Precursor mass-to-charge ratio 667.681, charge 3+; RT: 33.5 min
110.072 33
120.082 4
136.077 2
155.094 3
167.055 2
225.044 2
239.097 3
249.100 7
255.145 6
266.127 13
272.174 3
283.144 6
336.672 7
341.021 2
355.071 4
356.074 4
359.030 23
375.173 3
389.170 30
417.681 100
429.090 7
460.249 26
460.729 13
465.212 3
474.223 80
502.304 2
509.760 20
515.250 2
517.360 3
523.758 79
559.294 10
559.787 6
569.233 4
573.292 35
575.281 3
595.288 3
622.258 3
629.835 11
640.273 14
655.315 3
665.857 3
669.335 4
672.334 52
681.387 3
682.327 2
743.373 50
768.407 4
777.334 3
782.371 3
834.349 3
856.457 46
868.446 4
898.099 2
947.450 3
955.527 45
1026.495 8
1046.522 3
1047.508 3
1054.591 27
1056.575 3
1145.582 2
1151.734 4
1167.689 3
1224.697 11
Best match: HQSASEHGLVVIAPDTSPR
Confidence: 99%
Could also be: nothing close
Formula: C85H137N27O29; Calculated monoisotopic mass: 2000.0076 Da; Share of listed intensity explained: 80%; Bonds covered: 12 of 18; Species: Homo sapiens; Neutral mass: 2000.021 Da
Peak assignments: 272.17 -> y2 | 460.25 -> y4 | 575.28 -> y5 | 672.33 -> y6 | 336.67 -> y6++ | 743.37 -> y7 | 856.46 -> y8 | 955.53 -> y9 | 1054.59 -> y10 | 1167.69 -> y11 | 1224.70 -> y12 | 681.39 -> y13++ | 266.13 -> b2 | 640.27 -> b6 | 777.33 -> b7 | 389.17 -> b7++ | 834.35 -> b8 | 417.68 -> b8++ | 474.22 -> b9++ | 523.76 -> b10++ | 1145.58 -> b11 | 573.29 -> b11++ | 629.84 -> b12++ | 255.15 -> y2-NH3 | 655.32 -> y6-NH3 | 249.10 -> b2-NH3 | 622.26 -> b6-H2O | 110.07 -> imm H

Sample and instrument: The sample was sourced from Homo sapiens. Method used for fragmentation: HCD.